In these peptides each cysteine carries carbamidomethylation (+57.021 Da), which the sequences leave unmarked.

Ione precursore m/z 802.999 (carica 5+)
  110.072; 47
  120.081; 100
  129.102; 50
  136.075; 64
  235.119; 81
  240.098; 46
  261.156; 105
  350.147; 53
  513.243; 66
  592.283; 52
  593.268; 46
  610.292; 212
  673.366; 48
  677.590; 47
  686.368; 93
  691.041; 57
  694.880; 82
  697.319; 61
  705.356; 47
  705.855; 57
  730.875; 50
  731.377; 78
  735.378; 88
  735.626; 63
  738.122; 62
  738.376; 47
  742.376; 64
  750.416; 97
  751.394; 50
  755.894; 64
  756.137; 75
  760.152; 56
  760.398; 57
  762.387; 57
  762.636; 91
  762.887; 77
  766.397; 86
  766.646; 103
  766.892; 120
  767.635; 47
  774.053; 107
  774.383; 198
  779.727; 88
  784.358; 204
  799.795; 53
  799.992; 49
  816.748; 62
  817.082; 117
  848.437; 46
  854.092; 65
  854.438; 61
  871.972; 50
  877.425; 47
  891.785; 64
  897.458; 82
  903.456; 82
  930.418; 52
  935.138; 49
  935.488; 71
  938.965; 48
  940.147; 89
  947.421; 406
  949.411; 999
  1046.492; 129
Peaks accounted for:
| m/z | ion |
|---|---|
| 261.156 | y(2)+ +NK |
| 513.243 | y(4)+ +HD |
| 610.292 | y(5)+ +P |
| 697.319 | y(6)+ +S |
| 784.358 | y(7)+ +S |
| 947.421 | y(8)+ +Y |
| 1046.492 | y(9)+ +V |
| 949.411 | b(9)+ |
| 774.053 | b(20)+++ |
| 816.748 | b(21)+++ +K |
| 854.438 | b(22)+++ +I |
| 897.458 | b(23)+++ +E |
| 940.147 | b(24)+++ +Q |
| 129.102 | y(1)-H2O+ |
| 592.283 | y(5)-H2O+ |
| 593.268 | y(5)-NH3+ |
| 235.119 | int PH |
| 350.147 | int PHD |
| 110.072 | H immonium |
| 120.081 | F immonium |
| 136.075 | Y immonium |
| 774.383 | b(20)+++ isotope |
| 817.082 | b(21)+++ isotope |
Ranking: {"[-17.0265]-QEVGSHGRDTRGIFRVHQFEKIEQFVYSSPHDNK": 0.90}
Chemical formula: C177H264N54O54; Protein: Serine--tRNA ligase, cytoplasmic (SARS1, P49591); Stretches of unproven order: Q1-D9, T10-E20, H31-D32, N33-K34

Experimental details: Sample organism: Homo sapiens. Digestion protease: trypsin. Dissociation method: HCD.